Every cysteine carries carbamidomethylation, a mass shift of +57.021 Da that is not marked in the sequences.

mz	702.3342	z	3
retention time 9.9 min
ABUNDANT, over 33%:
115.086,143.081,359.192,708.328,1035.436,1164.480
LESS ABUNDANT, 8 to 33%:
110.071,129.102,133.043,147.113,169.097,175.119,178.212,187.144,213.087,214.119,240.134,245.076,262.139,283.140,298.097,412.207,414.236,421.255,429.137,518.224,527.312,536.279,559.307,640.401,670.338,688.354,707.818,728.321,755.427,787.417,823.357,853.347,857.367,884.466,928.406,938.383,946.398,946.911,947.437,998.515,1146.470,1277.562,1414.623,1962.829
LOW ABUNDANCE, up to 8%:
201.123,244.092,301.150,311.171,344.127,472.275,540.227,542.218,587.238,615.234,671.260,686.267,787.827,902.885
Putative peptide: KGDILLDENCCVESLPDK
Reliability: 99%
Next best: -
Molecular formula: C87H145N23O33S2
Theoretical neutral mass: 2103.9817 Da
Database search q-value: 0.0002
Neutral mass: 2103.981 Da
Ion assignments: y1 147.11; y2 262.14; y3 359.19; y4 472.28; y5 559.31; y6 688.35; y7 787.42; b3 301.15; b4 414.24; b5 527.31; b6 640.40; b7 755.43; b8 884.47; b9 998.52; y1-H2O 129.10; y6-H2O 670.34; b2-NH3 169.10; b3-H2O 283.14; immonium C(cam) 133.04

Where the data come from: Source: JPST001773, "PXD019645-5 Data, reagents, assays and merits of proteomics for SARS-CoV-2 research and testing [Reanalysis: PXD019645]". The peptides result from digestion with trypsin. Acquisition was done on Orbitrap Fusion Lumos.